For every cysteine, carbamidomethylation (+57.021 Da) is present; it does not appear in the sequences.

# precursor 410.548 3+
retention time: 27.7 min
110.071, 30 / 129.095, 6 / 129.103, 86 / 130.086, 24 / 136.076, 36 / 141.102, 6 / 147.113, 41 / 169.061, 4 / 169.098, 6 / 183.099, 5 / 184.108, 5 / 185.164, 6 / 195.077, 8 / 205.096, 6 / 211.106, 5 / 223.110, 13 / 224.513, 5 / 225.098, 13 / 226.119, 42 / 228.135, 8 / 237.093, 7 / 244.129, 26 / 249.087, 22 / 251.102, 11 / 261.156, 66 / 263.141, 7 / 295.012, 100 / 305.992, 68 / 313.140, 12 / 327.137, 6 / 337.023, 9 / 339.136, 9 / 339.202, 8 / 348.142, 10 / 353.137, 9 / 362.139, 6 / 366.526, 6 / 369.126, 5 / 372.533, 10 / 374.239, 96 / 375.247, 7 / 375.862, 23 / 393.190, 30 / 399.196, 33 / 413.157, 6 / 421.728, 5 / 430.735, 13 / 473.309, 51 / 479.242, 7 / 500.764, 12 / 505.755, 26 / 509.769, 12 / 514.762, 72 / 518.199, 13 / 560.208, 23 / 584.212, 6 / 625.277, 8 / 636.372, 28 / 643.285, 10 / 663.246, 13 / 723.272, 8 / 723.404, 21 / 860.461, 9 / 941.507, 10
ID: NPASHSYVLNK, almost certain, 99%
PTMs: none | Molecular formula: C54H84N16O17 | Calculated mass: 1228.6200 Da | Intensity explained: 48% | Organism: Homo sapiens | Observed mass: 1228.622 Da
Annotated peaks: 374.239 is y3+ | 129.103 is y1-H2O+ | 261.156 is y2+ | 473.309 is y4+ | 147.113 is y1+ | 136.076 is Imm-Y | 110.071 is Imm-H | 393.190 is internal PASH | 636.372 is y5+ | 244.129 is y2-NH3+ | 130.086 is y1-NH3+ | 723.404 is y6+ | 430.735 is y7++ | 500.764 is y9-H2O++ | 509.769 is y9++ | 372.533 is y10+++ | 643.285 is internal PASHSY | 860.461 is y7+ | 195.077 is b2-NH3+ | 421.728 is y7-H2O++ | 184.108 is a2+

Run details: This one is from Homo sapiens. Frag. method: HCD.